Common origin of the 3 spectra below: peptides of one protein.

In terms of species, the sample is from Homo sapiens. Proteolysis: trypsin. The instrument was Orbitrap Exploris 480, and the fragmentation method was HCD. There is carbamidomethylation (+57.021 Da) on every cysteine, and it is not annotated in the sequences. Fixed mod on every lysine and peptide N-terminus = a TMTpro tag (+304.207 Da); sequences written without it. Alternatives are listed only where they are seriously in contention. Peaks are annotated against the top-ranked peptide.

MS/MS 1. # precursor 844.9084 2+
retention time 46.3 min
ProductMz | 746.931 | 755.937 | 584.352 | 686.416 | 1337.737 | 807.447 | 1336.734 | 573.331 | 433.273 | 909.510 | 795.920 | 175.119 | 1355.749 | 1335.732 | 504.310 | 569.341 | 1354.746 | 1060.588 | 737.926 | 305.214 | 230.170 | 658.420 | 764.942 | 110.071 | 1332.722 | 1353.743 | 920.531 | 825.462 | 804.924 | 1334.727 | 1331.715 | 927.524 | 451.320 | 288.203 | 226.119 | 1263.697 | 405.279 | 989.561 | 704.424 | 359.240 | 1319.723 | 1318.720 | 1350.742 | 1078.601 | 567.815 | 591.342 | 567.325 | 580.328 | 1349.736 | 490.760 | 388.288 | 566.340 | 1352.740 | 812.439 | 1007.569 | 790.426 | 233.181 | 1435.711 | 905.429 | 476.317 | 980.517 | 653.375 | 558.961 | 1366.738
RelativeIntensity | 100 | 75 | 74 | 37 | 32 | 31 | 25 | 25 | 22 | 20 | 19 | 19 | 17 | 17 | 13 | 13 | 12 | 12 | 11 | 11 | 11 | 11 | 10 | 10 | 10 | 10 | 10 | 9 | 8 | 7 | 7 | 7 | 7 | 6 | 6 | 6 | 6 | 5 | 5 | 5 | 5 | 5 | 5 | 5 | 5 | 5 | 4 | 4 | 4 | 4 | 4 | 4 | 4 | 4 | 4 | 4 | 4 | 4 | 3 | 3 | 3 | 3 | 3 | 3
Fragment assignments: {"y1": 175.119, "y2": 288.203, "tag ion": 305.214, "y3": 359.240, "a1": 405.279, "b1": 433.273, "a2": 476.317, "b2": 504.310, "y5-NH3": 567.325, "b3-H3PO4": 573.331, "y5": 584.352, "y6-H3PO4": 653.375, "b4-H3PO4": 686.416, "precursor-H3PO4 2+": 795.920, "y8-H3PO4": 807.447, "y8": 905.429, "y9-H3PO4": 920.531}
Sequence: QAS[Phospho]LPGS[Phospho]PQALR (prob. 0.99)

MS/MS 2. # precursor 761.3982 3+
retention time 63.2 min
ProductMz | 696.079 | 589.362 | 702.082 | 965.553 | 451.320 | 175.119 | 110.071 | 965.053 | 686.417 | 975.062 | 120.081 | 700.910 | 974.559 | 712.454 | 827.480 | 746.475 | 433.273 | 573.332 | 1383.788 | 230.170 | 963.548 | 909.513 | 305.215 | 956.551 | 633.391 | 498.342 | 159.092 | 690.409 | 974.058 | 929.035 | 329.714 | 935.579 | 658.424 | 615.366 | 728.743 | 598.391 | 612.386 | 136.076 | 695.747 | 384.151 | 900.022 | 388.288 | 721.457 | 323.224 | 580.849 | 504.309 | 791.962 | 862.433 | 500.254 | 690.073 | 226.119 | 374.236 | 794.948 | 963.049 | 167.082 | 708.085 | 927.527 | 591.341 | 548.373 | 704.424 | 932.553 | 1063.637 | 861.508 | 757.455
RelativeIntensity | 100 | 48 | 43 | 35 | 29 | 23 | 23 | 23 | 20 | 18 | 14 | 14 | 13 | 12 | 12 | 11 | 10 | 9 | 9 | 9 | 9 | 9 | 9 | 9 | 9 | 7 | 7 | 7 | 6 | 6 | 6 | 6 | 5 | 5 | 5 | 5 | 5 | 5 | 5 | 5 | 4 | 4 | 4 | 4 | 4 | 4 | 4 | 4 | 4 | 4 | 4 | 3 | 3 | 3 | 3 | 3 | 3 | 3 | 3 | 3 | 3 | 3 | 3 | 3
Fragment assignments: {"y1": 175.119, "tag ion": 305.215, "b1": 433.273, "y4": 498.342, "b2": 504.309, "b3-H3PO4": 573.332, "y10-NH3 2+": 580.849, "y10 2+": 589.362, "y5": 612.386, "b4-H3PO4": 686.417, "y13-H3PO4 2+": 700.910, "precursor-H3PO4 3+": 728.743, "y14-H3PO4 2+": 757.455, "y8-NH3": 935.579, "y9-NH3": 1063.637}
Sequence: QAS[Phospho]LPGS[Phospho]PQALRNPLLR (prob. 0.99)

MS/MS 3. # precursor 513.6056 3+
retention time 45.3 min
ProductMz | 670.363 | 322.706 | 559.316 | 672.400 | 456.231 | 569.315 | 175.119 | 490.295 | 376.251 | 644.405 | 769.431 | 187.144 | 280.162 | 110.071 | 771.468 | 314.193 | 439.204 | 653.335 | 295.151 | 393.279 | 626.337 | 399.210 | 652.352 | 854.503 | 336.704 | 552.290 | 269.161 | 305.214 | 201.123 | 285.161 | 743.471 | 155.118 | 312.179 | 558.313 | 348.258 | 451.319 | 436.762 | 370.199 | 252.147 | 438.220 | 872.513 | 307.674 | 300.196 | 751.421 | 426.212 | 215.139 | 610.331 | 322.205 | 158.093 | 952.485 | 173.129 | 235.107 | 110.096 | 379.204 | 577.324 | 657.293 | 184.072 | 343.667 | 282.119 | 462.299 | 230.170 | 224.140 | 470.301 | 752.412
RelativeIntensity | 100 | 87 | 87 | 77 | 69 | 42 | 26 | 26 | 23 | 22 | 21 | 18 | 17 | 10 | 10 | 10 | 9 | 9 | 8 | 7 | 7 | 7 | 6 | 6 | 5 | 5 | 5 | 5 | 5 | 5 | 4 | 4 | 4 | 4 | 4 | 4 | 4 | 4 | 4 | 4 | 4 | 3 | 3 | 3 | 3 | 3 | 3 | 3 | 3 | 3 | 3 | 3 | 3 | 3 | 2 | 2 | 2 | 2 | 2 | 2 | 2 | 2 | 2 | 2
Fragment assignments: {"imm H": 110.071, "y1-NH3": 158.093, "int VT-CO": 173.129, "y1": 175.119, "int TL-CO": 187.144, "int VT": 201.123, "int TL": 215.139, "int GSH": 282.119, "y5 2+": 285.161, "y2-NH3": 295.151, "tag ion": 305.214, "y2": 312.179, "a1": 348.258, "b1": 376.251, "y3": 399.210, "y4-H2O": 438.220, "y4-NH3": 439.204, "y4": 456.231, "a2": 462.299, "b2": 490.295, "y5-NH3": 552.290, "b3-H3PO4": 559.316, "y5": 569.315, "y6-H2O": 652.352, "y6-NH3": 653.335, "b3": 657.293, "y6": 670.363, "b4-H3PO4": 672.400, "y7-H2O": 751.421, "y7-NH3": 752.412, "y7": 769.431, "b5-H3PO4": 771.468, "b6-H3PO4": 872.513, "b6-H2O": 952.485}
Sequence: ANS[Phospho]LVTLGSHR (prob. 0.99)

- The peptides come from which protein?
  PDZ domain-containing protein 2 (PDZD2, O15018).